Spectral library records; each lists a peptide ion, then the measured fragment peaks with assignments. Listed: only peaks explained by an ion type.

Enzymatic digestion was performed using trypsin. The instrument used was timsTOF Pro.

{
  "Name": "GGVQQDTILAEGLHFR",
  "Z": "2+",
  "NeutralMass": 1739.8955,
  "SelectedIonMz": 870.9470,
  "msms": [[322.1848, 16, "y2"], [342.1686, 26, "b4"], [459.2378, 24, "y3"], [572.3250, 55, "y4"], [585.2501, 21, "b6"], [612.3143, 20, "y5-NH3"], [629.3459, 81, "y5"], [636.3273, 16, "y11++"], [668.2960, 20, "b7-H2O"], [691.8469, 16, "y12-NH3++"], [700.3609, 16, "y12++"], [755.8900, 17, "y13-NH3++"], [758.3918, 17, "y6"], [764.3824, 16, "y13++"], [781.3777, 18, "b8-H2O"], [782.3740, 24, "b8-NH3"], [799.3881, 27, "b8"], [811.4034, 28, "y7-H2O"], [829.4256, 87, "y7"], [862.4426, 16, "prec-NH3++"], [912.4765, 20, "b9"], [942.5048, 100, "y8"], [1055.5853, 43, "y9"], [1094.5358, 26, "b11-H2O"], [1112.5452, 15, "b11"], [1156.6481, 24, "y10"], [1271.6587, 41, "y11"]]
}
Conf.: near certain, 99%

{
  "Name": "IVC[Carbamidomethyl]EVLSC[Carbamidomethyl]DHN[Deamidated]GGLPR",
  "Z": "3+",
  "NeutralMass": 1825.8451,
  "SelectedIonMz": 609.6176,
  "msms": [[272.1712, 17, "y2"], [389.1448, 100, "internal-VC[Carbamidomethyl]E"], [460.2211, 10, "internal-VLSC[Carbamidomethyl]"], [488.2095, 23, "internal-VC[Carbamidomethyl]EV"], [499.2925, 50, "y5"], [502.2267, 9, "b4"], [513.7197, 22, "y9++"], [548.2256, 20, "y10-H2O++"], [557.2316, 77, "y10++"], [613.7756, 88, "y11++"], [614.3161, 61, "y6"], [654.3024, 11, "y12-H2O++"], [654.7953, 8, "y12-NH3++"], [663.3097, 74, "y12++"], [718.8204, 16, "y13-H2O++"], [727.8364, 24, "y13++"], [751.3776, 68, "y7"], [807.8458, 75, "y14++"], [808.3502, 86, "y14++ isotope"], [866.4047, 40, "y8"], [1026.4359, 38, "y9"], [1113.4614, 80, "y10"], [1226.5427, 31, "y11"]]
}
Conf.: near certain, 99%